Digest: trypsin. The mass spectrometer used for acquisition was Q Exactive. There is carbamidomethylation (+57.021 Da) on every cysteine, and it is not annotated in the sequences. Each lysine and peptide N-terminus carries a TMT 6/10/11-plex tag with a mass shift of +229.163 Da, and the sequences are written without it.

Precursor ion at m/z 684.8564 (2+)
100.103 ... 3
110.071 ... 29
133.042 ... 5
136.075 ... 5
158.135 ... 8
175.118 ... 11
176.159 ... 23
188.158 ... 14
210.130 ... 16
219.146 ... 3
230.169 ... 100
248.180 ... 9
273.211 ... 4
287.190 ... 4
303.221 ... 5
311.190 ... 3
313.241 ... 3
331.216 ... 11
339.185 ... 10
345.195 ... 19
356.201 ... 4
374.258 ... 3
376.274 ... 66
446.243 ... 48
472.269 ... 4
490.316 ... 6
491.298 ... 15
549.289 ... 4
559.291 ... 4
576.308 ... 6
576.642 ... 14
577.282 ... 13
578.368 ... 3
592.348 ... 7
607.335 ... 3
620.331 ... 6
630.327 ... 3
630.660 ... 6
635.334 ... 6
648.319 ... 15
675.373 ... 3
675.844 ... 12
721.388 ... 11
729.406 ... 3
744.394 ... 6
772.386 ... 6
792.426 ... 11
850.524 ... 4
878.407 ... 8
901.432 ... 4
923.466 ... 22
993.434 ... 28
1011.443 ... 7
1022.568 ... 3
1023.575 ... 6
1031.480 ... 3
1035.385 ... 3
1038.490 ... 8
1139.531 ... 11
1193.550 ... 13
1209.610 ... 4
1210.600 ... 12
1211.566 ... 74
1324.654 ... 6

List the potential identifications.
* TDMATEDK 0.99

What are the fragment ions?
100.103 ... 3 [unknown]
110.071 ... 29 [unknown]
133.042 ... 5 [unknown]
136.075 ... 5 [unknown]
158.135 ... 8 [unknown]
175.118 ... 11 [unknown]
176.159 ... 23 [unknown]
188.158 ... 14 [unknown]
210.130 ... 16 [unknown]
219.146 ... 3 [unknown]
230.169 ... 100 [intact tag]
248.180 ... 9 [unknown]
273.211 ... 4 [unknown]
287.190 ... 4 [unknown]
303.221 ... 5 [a(1)]
311.190 ... 3 [unknown]
313.241 ... 3 [unknown]
331.216 ... 11 [b(1)]
339.185 ... 10 [unknown]
345.195 ... 19 [unknown]
356.201 ... 4 [unknown]
374.258 ... 3 [unknown]
376.274 ... 66 [y(1)]
446.243 ... 48 [b(2)]
472.269 ... 4 [unknown]
490.316 ... 6 [unknown]
491.298 ... 15 [y(2)]
549.289 ... 4 [a(3)]
559.291 ... 4 [unknown]
576.308 ... 6 [unknown]
576.642 ... 14 [unknown]
577.282 ... 13 [b(3)]
578.368 ... 3 [unknown]
592.348 ... 7 [unknown]
607.335 ... 3 [unknown]
620.331 ... 6 [unknown]
630.327 ... 3 [unknown]
630.660 ... 6 [unknown]
635.334 ... 6 [unknown]
648.319 ... 15 [b(4)]
675.373 ... 3 [unknown]
675.844 ... 12 [parent-H2O++]
721.388 ... 11 [y(4)]
729.406 ... 3 [unknown]
744.394 ... 6 [unknown]
772.386 ... 6 [unknown]
792.426 ... 11 [y(5)]
850.524 ... 4 [unknown]
878.407 ... 8 [b(6)]
901.432 ... 4 [unknown]
923.466 ... 22 [y(6)]
993.434 ... 28 [b(7)]
1011.443 ... 7 [unknown]
1022.568 ... 3 [unknown]
1023.575 ... 6 [unknown]
1031.480 ... 3 [unknown]
1035.385 ... 3 [unknown]
1038.490 ... 8 [y(7)]
1139.531 ... 11 [unknown]
1193.550 ... 13 [unknown]
1209.610 ... 4 [unknown]
1210.600 ... 12 [unknown]
1211.566 ... 74 [unknown]
1324.654 ... 6 [unknown]

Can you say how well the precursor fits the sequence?
Expected m/z 684.8577; deviation -1.9 ppm.

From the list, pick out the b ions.
b1, b2, b3, b4, b6 and b7.